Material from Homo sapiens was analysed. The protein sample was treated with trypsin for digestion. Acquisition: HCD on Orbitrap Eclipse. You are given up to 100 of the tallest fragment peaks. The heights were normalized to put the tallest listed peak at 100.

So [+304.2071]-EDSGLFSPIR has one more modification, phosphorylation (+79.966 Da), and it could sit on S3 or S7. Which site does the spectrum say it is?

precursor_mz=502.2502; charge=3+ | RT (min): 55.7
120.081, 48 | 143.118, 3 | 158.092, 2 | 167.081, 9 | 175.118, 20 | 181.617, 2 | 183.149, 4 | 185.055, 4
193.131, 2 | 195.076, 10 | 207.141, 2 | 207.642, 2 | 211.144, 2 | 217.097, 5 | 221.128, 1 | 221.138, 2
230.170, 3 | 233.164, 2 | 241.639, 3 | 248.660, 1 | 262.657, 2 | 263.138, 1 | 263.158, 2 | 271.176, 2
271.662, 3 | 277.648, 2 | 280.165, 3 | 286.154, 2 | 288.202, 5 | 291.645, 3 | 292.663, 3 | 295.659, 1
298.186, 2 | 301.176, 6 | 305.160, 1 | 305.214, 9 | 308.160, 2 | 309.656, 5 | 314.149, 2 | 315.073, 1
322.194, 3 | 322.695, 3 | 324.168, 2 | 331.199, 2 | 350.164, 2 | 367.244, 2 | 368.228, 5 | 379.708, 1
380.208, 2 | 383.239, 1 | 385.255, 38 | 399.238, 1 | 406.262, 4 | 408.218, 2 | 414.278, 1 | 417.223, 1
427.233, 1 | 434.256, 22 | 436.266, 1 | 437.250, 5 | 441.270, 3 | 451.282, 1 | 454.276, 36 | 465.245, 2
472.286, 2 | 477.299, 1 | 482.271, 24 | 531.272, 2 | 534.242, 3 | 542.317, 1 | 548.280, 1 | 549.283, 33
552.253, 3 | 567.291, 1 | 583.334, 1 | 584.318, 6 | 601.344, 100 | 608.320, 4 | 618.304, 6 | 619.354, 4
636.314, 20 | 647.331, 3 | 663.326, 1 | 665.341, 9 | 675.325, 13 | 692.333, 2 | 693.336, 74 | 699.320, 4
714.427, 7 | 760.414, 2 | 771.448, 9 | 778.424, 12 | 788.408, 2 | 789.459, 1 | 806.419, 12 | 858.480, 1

Site = S7; peptide = [+304.2071]-EDSGLFS[+79.9663]PIR. Evidence: b3 at 636.314, b4 at 693.336 and b5 at 806.419. Fits S7. Does not fit S3.

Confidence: firm, 99%
Ions assigned:
601.344,y5-H3PO4
693.336,b4
120.081,imm. F
385.255,y3
454.276,y4-H3PO4
549.283,b2
434.256,b1
636.314,b3
175.118,y1
675.325,b4-H2O
806.419,b5
778.424,a5
665.341,a4
771.448,y7-H3PO4
305.214,whole tag
714.427,y6-H3PO4
618.304,b3-H2O
301.176,y5-H3PO4++
288.202,y2
368.228,y3-NH3
608.320,a3
183.149,int(PI-CO)
699.320,y5
406.262,a1
552.253,y4
534.242,y4-H2O
158.092,y1-NH3
193.131,y3++
350.164,y5++
367.244,y3-H2O
271.176,y2-NH3
531.272,b2-H2O
211.144,int(PI)
788.408,b5-H2O
315.073,int(FS[+79.9663])
858.480,y8-H3PO4